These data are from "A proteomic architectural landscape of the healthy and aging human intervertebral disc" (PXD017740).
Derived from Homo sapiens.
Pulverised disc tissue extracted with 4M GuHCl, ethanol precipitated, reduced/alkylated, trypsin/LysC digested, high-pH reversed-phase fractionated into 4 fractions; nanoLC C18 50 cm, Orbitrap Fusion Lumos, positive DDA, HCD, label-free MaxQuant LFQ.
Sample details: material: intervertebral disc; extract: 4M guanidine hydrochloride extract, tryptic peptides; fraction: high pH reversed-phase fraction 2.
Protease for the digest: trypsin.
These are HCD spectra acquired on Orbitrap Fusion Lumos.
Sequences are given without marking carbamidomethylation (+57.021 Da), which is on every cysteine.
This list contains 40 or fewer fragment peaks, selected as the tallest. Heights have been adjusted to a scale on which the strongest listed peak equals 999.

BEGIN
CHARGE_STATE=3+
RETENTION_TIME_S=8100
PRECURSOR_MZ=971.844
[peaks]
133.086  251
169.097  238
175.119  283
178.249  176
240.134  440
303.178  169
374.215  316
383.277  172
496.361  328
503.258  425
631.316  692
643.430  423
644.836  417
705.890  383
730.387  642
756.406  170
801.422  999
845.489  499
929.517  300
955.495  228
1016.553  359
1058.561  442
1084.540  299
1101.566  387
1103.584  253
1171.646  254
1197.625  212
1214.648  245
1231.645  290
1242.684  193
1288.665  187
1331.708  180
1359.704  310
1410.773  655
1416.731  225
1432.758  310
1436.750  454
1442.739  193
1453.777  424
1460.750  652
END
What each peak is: none made
First choice: no reliable match
Neutral mass: 2912.510 Da